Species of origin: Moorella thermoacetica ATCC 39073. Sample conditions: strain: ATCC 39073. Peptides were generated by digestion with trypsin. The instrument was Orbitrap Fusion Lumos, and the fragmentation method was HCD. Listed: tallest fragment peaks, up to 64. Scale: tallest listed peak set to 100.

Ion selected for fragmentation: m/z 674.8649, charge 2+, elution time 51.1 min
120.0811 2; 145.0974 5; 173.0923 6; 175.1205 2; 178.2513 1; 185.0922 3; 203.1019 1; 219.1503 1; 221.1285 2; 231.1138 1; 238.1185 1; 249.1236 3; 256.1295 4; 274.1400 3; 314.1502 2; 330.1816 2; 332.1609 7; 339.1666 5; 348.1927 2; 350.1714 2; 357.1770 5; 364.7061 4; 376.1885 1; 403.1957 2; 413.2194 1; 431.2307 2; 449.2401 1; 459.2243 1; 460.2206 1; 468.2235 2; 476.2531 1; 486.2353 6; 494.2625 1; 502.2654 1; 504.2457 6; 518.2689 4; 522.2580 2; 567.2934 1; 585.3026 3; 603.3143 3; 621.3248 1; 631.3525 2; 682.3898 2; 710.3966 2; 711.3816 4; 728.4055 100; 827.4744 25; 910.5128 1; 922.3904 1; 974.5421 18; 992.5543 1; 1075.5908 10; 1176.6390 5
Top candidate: TATTFVPLGNATR
P(correct): 0.99
PTMs: none
Theoretical neutral mass: 1347.7147 Da
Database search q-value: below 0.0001
Order taken from the database: T1-A2, G9-T12
Identified fragments: 120.08 imm. F | 145.10 a2 | 173.09 b2 | 175.12 y1 | 185.09 int TT-H2O | 203.10 int TT | 221.13 int TF-CO | 231.11 int TF-H2O | 249.12 int TF | 256.13 b3-H2O | 274.14 b3 | 330.18 y3-NH3 | 332.16 int TTF-H2O | 348.19 int TFV | 350.17 int TTF | 357.18 b4-H2O | 364.71 y7²⁺ | 449.24 int TTFV | 494.26 a5 | 504.25 b5-H2O | 518.27 y5 | 522.26 b5 | 603.31 b6-H2O | 621.32 b6 | 631.35 y6 | 710.40 y7-H2O | 711.38 y7-NH3 | 728.41 y7 | 827.47 y8 | 974.54 y9 | 1075.59 y10 | 1176.64 y11